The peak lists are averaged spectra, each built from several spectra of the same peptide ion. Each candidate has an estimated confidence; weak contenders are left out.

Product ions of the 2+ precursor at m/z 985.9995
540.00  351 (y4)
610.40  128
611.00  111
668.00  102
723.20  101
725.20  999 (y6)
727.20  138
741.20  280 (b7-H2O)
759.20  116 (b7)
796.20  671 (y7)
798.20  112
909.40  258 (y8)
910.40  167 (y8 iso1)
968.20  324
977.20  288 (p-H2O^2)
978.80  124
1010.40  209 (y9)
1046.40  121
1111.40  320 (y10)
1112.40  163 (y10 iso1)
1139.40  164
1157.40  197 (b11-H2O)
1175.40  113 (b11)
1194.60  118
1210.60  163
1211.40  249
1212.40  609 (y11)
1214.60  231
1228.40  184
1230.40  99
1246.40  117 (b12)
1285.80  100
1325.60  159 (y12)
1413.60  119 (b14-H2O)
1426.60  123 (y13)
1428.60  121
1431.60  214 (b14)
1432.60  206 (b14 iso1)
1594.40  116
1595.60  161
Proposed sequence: SESLQTITTTLAGQYTEK [99%]
PTMs: none | Chemical formula: C84H139N21O33 | Monoisotopic mass: 1969.9844 Da | Bonds covered: 9 of 17

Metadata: Organism: Danio rerio. The spectra were recorded with CID fragmentation. Fragment tolerance: 0.5 m/z.